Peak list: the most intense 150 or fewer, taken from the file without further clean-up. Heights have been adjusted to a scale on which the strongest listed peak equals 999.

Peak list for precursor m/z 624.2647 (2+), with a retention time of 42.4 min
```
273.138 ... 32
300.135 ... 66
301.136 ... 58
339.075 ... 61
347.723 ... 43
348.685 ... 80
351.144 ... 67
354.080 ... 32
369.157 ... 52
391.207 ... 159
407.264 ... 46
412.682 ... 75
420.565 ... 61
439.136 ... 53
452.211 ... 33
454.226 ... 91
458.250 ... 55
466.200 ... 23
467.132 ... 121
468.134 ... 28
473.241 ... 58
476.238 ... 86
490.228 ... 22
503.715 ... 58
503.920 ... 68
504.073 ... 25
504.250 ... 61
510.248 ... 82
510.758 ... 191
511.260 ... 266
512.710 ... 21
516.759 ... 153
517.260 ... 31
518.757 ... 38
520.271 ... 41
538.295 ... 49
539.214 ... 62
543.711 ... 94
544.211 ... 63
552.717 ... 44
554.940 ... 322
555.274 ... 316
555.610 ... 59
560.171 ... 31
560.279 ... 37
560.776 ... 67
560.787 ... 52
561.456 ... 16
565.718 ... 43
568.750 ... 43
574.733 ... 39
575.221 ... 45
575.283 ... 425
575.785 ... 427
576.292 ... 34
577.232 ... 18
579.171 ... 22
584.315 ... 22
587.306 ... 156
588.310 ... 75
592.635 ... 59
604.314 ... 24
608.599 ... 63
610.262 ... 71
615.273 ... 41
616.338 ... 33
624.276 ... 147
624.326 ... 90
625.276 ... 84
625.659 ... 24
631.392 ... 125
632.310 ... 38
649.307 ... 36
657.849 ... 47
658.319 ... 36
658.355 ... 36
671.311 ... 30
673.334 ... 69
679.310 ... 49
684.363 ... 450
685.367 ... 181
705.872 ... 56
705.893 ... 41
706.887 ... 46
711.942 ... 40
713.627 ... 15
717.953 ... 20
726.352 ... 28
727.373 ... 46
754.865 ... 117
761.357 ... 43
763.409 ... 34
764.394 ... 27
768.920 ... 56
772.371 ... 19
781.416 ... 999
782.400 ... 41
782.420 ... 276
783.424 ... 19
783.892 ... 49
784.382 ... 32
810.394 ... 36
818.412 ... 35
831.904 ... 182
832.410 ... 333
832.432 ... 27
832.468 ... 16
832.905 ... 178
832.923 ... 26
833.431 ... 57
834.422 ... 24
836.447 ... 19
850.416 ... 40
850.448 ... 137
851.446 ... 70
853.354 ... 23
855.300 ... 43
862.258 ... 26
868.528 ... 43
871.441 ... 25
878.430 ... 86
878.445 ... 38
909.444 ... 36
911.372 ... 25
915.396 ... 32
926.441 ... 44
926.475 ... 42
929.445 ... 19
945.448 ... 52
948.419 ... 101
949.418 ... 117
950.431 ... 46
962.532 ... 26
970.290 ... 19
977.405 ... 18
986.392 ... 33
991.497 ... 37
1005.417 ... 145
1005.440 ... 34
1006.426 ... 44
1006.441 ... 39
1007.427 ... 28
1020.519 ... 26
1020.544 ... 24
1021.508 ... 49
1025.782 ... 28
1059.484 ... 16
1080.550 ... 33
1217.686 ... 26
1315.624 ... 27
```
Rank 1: NQGS[Phospho]S[Phospho]LLGRR 0.80 or other 0.20
Observed mass: 1246.515 Da
Assignments: 300.14 [b3] | 369.16 [b4-H3PO4] | 391.21 [y6++] | 439.14 [a4] | 454.23 [y8-H3PO4++] | 466.20 [y7-NH3++] | 467.13 [b4] | 468.13 [b4 iso1] | 575.28 [p-H3PO4++] | 575.79 [p-H3PO4++ iso1] | 576.29 [p-H3PO4++ iso2] | 615.27 [p-H2O++] | 624.28 [p++] | 763.41 [y6-H2O] | 764.39 [y6-NH3] | 781.42 [y6] | 782.42 [y6 iso1] | 783.42 [y6 iso2] | 850.42 [y7-H3PO4] | 948.42 [y7] | 949.42 [y7 iso1] | 1005.42 [y8] | 1006.43 [y8 iso1] | 1007.43 [y8 iso2]

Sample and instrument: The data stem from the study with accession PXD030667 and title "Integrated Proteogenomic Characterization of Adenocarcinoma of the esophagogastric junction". The sample material stems from Homo sapiens. Digestion protease: trypsin. Mass spectrometer used: autoflex.